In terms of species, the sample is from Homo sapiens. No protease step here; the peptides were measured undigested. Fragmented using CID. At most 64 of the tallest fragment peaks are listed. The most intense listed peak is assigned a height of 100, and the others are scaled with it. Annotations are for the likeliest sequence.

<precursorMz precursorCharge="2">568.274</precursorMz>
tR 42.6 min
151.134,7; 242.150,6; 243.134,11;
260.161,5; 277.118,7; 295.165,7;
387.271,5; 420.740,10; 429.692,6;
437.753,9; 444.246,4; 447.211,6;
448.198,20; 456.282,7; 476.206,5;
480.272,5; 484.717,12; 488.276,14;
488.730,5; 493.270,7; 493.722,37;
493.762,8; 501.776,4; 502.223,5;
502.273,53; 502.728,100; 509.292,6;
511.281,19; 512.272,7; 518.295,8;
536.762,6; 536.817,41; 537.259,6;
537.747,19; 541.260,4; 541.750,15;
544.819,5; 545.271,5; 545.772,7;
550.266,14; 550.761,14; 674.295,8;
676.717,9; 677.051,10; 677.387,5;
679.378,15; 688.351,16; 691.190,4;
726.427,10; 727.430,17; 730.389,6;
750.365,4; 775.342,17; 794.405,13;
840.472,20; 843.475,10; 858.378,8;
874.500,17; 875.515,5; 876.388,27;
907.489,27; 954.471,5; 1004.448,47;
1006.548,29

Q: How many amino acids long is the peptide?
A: Residues: 9.

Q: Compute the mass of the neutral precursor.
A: Subtract 1.00728 from the m/z and multiply the result by 2: 1134.533 Da.

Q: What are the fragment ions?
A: 242.150 y2-18 | 243.134 y2-17 | 260.161 y2 | 429.692 b7-18^2 | 444.246 y4-18 | 448.198 b3 | 493.722 b8-18^2 | 502.728 b8^2 | 674.295 b5 | 688.351 y6 | 775.342 b6 | 858.378 b7-18 | 876.388 b7 | 1004.448 b8

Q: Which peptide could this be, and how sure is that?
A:
1. FYHPETTQL (0.99)

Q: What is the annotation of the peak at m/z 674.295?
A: That peak, m/z 674.295, is b5: the first 5 residues (FYHPE), charge 1+.

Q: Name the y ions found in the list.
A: y2 and y6.

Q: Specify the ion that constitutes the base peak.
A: The ion at m/z 502.728 is b8^2, corresponding to the first 8 residues (FYHPETTQ), charge 2+.

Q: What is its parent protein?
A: RNA-binding protein FXR1 (FXR1, P51114), residues 160 to 168.